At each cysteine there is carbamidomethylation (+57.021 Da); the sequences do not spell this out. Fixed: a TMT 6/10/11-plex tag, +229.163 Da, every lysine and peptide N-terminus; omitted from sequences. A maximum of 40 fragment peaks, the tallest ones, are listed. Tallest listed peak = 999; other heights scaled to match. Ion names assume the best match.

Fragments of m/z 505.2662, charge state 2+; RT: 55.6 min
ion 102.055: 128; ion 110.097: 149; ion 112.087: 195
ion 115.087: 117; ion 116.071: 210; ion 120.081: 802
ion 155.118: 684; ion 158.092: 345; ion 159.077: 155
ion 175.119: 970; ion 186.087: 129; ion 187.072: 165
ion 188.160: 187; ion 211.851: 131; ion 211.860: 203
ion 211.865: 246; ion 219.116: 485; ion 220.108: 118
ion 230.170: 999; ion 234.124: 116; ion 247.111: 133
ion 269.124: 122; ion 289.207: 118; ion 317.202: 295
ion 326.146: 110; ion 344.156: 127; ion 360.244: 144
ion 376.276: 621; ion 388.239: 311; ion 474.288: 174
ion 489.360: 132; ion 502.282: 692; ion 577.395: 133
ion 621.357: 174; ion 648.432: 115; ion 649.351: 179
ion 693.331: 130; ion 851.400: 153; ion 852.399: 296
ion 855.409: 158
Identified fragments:
102.055: Imm-E
112.087: Imm-R-NH3
120.081: Imm-F
158.092: y1-NH3
175.119: y1
230.170: intact tag
289.207: a1
317.202: b1
344.156: y3-NH3
360.244: a2
388.239: b2
474.288: a3
502.282: b3
621.357: a4
649.351: b4
693.331: y6
Assignment: SANFGER 99%
Mods: only the fixed ones
Chemical formula: C40[13C]4H69N12[15N]O14
Theoretical neutral mass: 1008.5191 Da
Precursor mass error: -1.3 ppm
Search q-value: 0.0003
Taxon: Drosophila melanogaster

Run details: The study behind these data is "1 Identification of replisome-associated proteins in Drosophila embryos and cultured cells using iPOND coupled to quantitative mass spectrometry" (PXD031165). Material from Drosophila melanogaster was analysed. Sample details: material: whole embryos; time: 3-5 h after egg laying (post-MZT); extract: iPOND streptavidin pull-down of EdU-labelled nascent chromatin; multiplexed conditions: EdU pulse and thymidine chase replicates. Protease used: trypsin. MS2 fragmentation method: HCD.